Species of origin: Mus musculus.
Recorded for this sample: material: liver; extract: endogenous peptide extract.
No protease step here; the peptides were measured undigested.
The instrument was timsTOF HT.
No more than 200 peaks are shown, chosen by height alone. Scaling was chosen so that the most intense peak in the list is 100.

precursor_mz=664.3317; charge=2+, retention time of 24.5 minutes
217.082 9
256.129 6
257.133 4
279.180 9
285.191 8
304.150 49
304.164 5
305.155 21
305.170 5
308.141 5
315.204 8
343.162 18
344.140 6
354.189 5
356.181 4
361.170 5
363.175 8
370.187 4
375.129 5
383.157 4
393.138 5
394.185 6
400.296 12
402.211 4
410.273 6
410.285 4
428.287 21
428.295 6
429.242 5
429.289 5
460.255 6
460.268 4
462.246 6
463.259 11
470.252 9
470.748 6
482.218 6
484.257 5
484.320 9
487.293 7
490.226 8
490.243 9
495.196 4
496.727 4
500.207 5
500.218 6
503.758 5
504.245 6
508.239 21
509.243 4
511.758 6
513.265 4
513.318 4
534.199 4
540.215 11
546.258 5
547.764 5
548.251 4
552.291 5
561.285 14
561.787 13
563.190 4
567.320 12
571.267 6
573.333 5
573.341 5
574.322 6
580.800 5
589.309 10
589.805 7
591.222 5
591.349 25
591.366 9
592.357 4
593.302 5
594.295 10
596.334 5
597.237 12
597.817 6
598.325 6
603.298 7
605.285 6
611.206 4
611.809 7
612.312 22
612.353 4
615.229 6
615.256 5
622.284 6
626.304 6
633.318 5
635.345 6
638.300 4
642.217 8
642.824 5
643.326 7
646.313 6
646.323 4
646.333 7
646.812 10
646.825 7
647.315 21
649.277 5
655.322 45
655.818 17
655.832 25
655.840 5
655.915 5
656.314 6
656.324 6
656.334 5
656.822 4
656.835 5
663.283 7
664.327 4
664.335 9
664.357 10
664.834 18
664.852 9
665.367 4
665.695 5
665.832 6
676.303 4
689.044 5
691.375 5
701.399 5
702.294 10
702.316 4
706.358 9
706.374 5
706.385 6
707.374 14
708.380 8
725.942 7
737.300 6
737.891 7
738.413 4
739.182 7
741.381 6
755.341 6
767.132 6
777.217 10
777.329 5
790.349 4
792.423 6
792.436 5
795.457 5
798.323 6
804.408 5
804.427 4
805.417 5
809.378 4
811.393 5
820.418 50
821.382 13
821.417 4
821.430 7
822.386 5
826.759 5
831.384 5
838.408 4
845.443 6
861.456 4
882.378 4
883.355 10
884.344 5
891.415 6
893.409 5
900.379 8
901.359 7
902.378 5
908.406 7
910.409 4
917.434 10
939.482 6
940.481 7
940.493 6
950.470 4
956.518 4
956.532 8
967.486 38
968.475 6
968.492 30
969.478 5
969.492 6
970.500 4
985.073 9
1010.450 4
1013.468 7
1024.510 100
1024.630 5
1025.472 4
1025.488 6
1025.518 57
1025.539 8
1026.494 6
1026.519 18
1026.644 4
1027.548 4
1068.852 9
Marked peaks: y3 +PTS = 304.150, y4 +G = 361.170, y5 +F = 508.239, y6 +N = 622.284, y7 +D = 737.300, y8 +Y = 900.379, y9 +L = 1013.468, b3 +KSV = 315.204, b4 +L = 428.287, b5 +Y = 591.349, b6 +D = 706.385, b7 +N = 820.418, b8 +F = 967.486, b9 +G = 1024.510, b10++ +P = 561.285, b11++ +T = 611.809, y4-H2O = 343.162, y5-H2O = 490.226, y8-NH3 = 883.355, b4-H2O = 410.273, b5-H2O = 573.341, b5-NH3 = 574.322, b8-NH3 = 950.470, b9-H2O++ = 503.758, b9-NH3++ = 504.245, b11-NH3++ = 603.298, a7 = 792.423, p-H2O++ = 655.322, p++ = 664.327, int GPT = 256.129, int YDN = 393.138, y3 iso1 = 305.155, b4 iso1 = 429.289, y5 iso1 = 509.243, b10++ iso1 = 561.787, b5 iso1 = 592.357, p-H2O++ iso1 = 655.818, b7 iso1 = 821.417, b8 iso1 = 968.492, b8 iso2 = 969.492, b8 iso3 = 970.500
Suggested sequence: KSVLYDNFGPTS
Estimated probability: 99%
Runners-up: none in contention
PTMs: none
Molecular formula: C60H90N14O20
Calculated monoisotopic mass: 1326.6456 Da
Mass error: +2.5 ppm
Intensity explained: 36%
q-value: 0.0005
Neutral mass: 1326.649 Da